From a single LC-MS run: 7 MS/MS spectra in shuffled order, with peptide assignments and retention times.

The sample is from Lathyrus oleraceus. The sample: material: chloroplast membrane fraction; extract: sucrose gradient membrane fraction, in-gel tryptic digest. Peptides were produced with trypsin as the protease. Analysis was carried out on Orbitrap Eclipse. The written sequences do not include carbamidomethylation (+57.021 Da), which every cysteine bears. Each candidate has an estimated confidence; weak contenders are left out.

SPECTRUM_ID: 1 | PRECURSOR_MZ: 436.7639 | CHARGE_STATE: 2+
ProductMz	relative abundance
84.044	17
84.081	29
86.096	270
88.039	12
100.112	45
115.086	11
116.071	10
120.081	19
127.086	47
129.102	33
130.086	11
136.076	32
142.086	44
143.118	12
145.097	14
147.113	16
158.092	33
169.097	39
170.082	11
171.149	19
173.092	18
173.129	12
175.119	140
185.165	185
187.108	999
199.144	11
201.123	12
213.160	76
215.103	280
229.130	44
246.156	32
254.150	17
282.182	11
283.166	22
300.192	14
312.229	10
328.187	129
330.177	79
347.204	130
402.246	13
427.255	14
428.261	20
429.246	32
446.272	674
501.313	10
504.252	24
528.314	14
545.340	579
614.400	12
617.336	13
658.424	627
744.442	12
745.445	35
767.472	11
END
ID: DVLVVTAR
How sure: 0.99
Not ruled out: nothing close
Assignments: 175.119 y1 | 246.156 y2 | 347.204 y3 | 446.272 y4 | 545.340 y5 | 658.424 y6 | 215.103 b2 | 328.187 b3 | 427.255 b4 | 158.092 y1-NH3 | 229.130 y2-NH3 | 330.177 y3-NH3 | 428.261 y4-H2O | 429.246 y4-NH3 | 528.314 y5-NH3 | 88.039 a1 | 187.108 a2 | 300.192 a3 | 145.097 int TA-CO | 171.149 int VV-CO | 173.092 int TA | 173.129 int VT-CO | 185.165 int VL-CO | 199.144 int VV | 201.123 int VT | 213.160 int VL | 312.229 int VLV | 86.096 immonium L/I
RT (min): 41.1

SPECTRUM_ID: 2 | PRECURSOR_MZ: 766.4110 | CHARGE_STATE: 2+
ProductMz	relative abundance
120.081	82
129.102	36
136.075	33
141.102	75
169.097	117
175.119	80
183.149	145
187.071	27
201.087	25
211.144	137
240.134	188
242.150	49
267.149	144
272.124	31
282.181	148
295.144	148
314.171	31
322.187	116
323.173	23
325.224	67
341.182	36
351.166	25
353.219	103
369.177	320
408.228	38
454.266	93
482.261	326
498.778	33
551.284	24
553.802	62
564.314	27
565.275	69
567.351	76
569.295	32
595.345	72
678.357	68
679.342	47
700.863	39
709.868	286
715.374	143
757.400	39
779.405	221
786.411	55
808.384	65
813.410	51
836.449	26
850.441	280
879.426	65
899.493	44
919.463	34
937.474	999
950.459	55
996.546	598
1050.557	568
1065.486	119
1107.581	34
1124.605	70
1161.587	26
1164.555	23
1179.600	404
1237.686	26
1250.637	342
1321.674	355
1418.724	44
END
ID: LPAAEISATINEFR
How sure: 0.99
Not ruled out: nothing close
Assignments: 175.119 y1 | 322.187 y2 | 565.275 y4 | 678.357 y5 | 779.405 y6 | 850.441 y7 | 937.474 y8 | 1050.557 y9 | 1179.600 y10 | 1250.637 y11 | 1321.674 y12 | 1418.724 y13 | 709.868 y13++ | 211.144 b2 | 282.181 b3 | 353.219 b4 | 482.261 b5 | 595.345 b6 | 919.463 y8-H2O | 1161.587 y10-H2O | 700.863 y13-H2O++ | 836.449 b9-H2O | 183.149 a2 | 325.224 a4 | 454.266 a5 | 567.351 a6 | 757.400 precursor-H2O++ | 141.102 int PA-CO | 169.097 int PA | 201.087 int AE | 240.134 int PAA | 272.124 int AAE | 314.171 int AEI | 369.177 int PAAE | 569.295 int PAAEIS | 120.081 immonium F
Further peaks fit a co-eluting peptide: GEICDINGNCVDAAEDELFR (3+, m/z 766.33): 187.071 b2 | 564.314 y4 | 679.342 y5 | 808.384 y6 | 879.426 y7 | 950.459 y8 | 1065.486 y9 | 1164.555 y10
RT (min): 84.9

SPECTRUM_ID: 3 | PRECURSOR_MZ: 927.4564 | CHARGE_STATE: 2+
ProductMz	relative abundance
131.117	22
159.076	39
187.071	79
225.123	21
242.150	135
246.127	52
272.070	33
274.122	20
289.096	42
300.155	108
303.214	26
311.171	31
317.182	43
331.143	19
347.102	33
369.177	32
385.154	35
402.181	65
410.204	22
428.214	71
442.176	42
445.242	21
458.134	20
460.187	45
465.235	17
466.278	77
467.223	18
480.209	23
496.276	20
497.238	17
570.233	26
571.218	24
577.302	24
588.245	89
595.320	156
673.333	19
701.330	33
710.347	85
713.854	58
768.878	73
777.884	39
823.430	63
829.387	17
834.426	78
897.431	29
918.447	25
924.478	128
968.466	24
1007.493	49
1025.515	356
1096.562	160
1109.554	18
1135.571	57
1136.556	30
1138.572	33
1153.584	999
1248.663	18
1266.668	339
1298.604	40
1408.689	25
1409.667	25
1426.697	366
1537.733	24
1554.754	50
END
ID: GELQCIGATTLDEYRK
How sure: 0.99
Not ruled out: nothing close
Assignments: 303.214 y2 | 466.278 y3 | 595.320 y4 | 710.347 y5 | 823.430 y6 | 924.478 y7 | 1096.562 y9 | 1153.584 y10 | 1266.668 y11 | 1426.697 y12 | 713.854 y12++ | 1554.754 y13 | 777.884 y13++ | 834.426 y14++ | 187.071 b2 | 300.155 b3 | 428.214 b4 | 588.245 b5 | 701.330 b6 | 829.387 b8 | 1135.571 y10-H2O | 1136.556 y10-NH3 | 1248.663 y11-H2O | 1408.689 y12-H2O | 1409.667 y12-NH3 | 1537.733 y13-NH3 | 768.878 y13-H2O++ | 410.204 b4-H2O | 570.233 b5-H2O | 571.218 b5-NH3 | 159.076 a2 | 673.333 a6 | 918.447 precursor-H2O++ | 242.150 int LQ | 246.127 int CI-CO | 274.122 int CI | 289.096 int QC | 331.143 int CIG | 402.181 int LQC
RT (min): 61.1

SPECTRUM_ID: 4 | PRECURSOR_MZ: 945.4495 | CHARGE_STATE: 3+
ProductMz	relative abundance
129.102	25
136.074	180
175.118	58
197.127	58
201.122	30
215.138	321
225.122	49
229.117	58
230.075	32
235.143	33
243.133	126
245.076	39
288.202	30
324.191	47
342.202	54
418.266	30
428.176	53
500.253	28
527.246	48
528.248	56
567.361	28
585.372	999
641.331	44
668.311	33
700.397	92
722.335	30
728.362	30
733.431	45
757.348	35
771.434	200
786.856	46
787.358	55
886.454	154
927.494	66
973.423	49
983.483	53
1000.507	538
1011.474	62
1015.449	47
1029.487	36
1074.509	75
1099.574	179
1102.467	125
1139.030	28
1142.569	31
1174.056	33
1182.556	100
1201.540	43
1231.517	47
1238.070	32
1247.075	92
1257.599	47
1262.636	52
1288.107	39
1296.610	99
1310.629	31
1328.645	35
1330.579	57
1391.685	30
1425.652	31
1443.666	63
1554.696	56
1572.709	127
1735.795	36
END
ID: EIVESEGERIDADEYVNDADPSILR
How sure: 0.99
Not ruled out: nothing close
Assignments: 175.118 y1 | 288.202 y2 | 585.372 y5 | 700.397 y6 | 771.434 y7 | 886.454 y8 | 1000.507 y9 | 1099.574 y10 | 1262.636 y11 | 1391.685 y12 | 1074.509 y19++ | 1139.030 y20++ | 1182.556 y21++ | 1247.075 y22++ | 1296.610 y23++ | 243.133 b2 | 342.202 b3 | 1029.487 b9 | 1142.569 b10 | 1257.599 b11 | 1328.645 b12 | 1443.666 b13 | 722.335 b13++ | 1572.709 b14 | 786.856 b14++ | 1735.795 b15 | 567.361 y5-H2O | 983.483 y9-NH3 | 1174.056 y21-NH3++ | 1238.070 y22-H2O++ | 1288.107 y23-NH3++ | 225.122 b2-H2O | 324.191 b3-H2O | 1011.474 b9-H2O | 1310.629 b12-H2O | 1425.652 b13-H2O | 1554.696 b14-H2O | 215.138 a2 | 201.122 int SI | 229.117 int VE | 230.075 int ND | 245.076 int DE | 136.074 immonium Y | 787.358 b14++ M+1
RT (min): 79.2

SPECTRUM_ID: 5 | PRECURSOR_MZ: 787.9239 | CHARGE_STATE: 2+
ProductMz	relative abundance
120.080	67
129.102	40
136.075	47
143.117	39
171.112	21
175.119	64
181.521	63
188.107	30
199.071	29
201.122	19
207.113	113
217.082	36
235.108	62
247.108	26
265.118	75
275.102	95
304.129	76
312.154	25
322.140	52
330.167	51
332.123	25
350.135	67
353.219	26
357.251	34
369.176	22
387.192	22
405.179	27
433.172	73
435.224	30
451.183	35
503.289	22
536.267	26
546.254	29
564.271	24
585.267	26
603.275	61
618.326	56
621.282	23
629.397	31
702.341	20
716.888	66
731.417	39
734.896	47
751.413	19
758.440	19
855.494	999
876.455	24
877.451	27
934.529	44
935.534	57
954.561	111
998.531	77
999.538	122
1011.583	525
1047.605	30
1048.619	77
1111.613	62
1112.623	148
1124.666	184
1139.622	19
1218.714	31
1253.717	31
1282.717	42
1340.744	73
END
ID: SFSELGVPEVLIER
How sure: 0.99
Not ruled out: nothing close
Assignments: 175.119 y1 | 629.397 y5 | 758.440 y6 | 855.494 y7 | 954.561 y8 | 1011.583 y9 | 1124.666 y10 | 1253.717 y11 | 1340.744 y12 | 235.108 b2 | 322.140 b3 | 451.183 b4 | 564.271 b5 | 621.282 b6 | 304.129 b3-H2O | 433.172 b4-H2O | 546.254 b5-H2O | 603.275 b6-H2O | 702.341 b7-H2O | 207.113 a2 | 536.267 a5 | 143.117 int LG-CO | 171.112 int LG | 199.071 int SE-H2O | 217.082 int SE | 312.154 int SEL-H2O | 330.167 int SEL | 120.080 immonium F
RT (min): 91.9

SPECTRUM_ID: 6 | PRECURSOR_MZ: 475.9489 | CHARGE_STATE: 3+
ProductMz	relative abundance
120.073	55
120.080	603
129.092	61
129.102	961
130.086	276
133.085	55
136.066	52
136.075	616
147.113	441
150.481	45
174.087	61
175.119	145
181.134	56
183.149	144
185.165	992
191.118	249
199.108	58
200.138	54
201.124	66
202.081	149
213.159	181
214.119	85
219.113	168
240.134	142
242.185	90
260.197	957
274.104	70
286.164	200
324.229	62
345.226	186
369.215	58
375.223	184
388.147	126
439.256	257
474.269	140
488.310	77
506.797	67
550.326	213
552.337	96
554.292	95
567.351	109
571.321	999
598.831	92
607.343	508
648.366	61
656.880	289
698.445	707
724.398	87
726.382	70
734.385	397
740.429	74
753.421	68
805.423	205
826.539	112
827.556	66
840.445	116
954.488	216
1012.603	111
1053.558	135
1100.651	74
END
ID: IVNSGEKPILDLK
How sure: 0.99
Not ruled out: nothing close
Assignments: 147.113 y1 | 260.197 y2 | 375.223 y3 | 488.310 y4 | 698.445 y6 | 826.539 y7 | 1012.603 y9 | 550.326 y10++ | 607.343 y11++ | 656.880 y12++ | 213.159 b2 | 129.102 y1-H2O | 130.086 y1-NH3 | 242.185 y2-H2O | 598.831 y11-NH3++ | 648.366 y12-NH3++ | 185.165 a2 | 174.087 int NS-CO | 202.081 int NS | 214.119 int VN | 274.104 int SGE | 324.229 int PIL | 388.147 int NSGE | 439.256 int PILD | 552.337 int PILDL
Further peaks fit a co-eluting peptide: FAYPEGIR (2+, m/z 476.75): 175.119 y1 | 219.113 b2 | 345.226 y3 | 474.269 y4 | 571.321 y5 | 734.385 y6 | 805.423 y7
RT (min): 47.6

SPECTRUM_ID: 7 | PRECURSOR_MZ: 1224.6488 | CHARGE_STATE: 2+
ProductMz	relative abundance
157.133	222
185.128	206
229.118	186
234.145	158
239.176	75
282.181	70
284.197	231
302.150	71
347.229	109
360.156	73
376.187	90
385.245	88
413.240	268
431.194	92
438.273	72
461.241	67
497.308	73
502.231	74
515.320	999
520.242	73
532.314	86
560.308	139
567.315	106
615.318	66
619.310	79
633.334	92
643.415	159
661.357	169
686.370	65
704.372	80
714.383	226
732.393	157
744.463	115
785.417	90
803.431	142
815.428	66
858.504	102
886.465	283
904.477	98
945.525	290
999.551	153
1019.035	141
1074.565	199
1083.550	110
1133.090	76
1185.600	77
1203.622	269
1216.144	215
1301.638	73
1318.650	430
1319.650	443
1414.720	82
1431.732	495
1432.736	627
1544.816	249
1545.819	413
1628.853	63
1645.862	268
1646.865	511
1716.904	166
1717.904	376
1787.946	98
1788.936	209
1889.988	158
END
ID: ALVEFTAATLLDEESNTKPALSK
How sure: 0.99
Not ruled out: nothing close
Assignments: 234.145 y2 | 347.229 y3 | 515.320 y5 | 643.415 y6 | 744.463 y7 | 858.504 y8 | 1203.622 y11 | 1318.650 y12 | 1431.732 y13 | 1544.816 y14 | 1645.862 y15 | 1716.904 y16 | 1787.946 y17 | 185.128 b2 | 284.197 b3 | 413.240 b4 | 560.308 b5 | 661.357 b6 | 732.393 b7 | 803.431 b8 | 904.477 b9 | 497.308 y5-H2O | 1628.853 y15-NH3 | 714.383 b7-H2O | 785.417 b8-H2O | 886.465 b9-H2O | 999.551 b10-H2O | 157.133 a2 | 385.245 a4 | 532.314 a5 | 1216.144 precursor-NH3++ | 229.118 int VE | 282.181 int PAL | 376.187 int VEF | 1319.650 y12 M+1 | 1432.736 y13 M+1 | 1545.819 y14 M+1 | 1646.865 y15 M+1 | 1788.936 y17 M+1
RT (min): 89.3